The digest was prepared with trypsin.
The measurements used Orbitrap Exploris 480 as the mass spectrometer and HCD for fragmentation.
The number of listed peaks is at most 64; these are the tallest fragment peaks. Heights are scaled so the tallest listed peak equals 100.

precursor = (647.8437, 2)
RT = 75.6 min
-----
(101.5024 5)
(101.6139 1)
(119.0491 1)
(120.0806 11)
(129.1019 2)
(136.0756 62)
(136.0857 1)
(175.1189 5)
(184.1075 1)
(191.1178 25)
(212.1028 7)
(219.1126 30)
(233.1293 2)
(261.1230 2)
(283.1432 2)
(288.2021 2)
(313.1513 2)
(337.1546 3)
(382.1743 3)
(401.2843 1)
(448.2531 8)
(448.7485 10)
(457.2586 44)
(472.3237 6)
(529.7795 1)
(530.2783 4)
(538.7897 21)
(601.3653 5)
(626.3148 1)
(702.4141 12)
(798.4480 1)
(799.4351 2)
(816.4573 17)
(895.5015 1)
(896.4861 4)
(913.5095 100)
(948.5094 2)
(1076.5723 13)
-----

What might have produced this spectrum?
AFYPNTEALLR 99%

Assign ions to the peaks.
120.0806: imm F
136.0756: imm Y
175.1189: y1
184.1075: PN-CO internal
191.1178: a2
212.1028: PN internal
219.1126: b2
233.1293: YP-CO internal
261.1230: YP internal
288.2021: y2
313.1513: PNT internal
382.1743: b3
401.2843: y3
448.2531: y8-H2O++
448.7485: y8-NH3++
457.2586: y8++
472.3237: y4
529.7795: y9-H2O++
530.2783: y9-NH3++
538.7897: y9++
601.3653: y5
626.3148: PNTEAL internal
702.4141: y6
798.4480: y7-H2O
799.4351: y7-NH3
816.4573: y7
895.5015: y8-H2O
896.4861: y8-NH3
913.5095: y8
1076.5723: y9

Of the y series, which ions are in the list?
y1, y2, y3, y4, y5, y6, y7, y8 and y9.

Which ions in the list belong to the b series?
b2 and b3.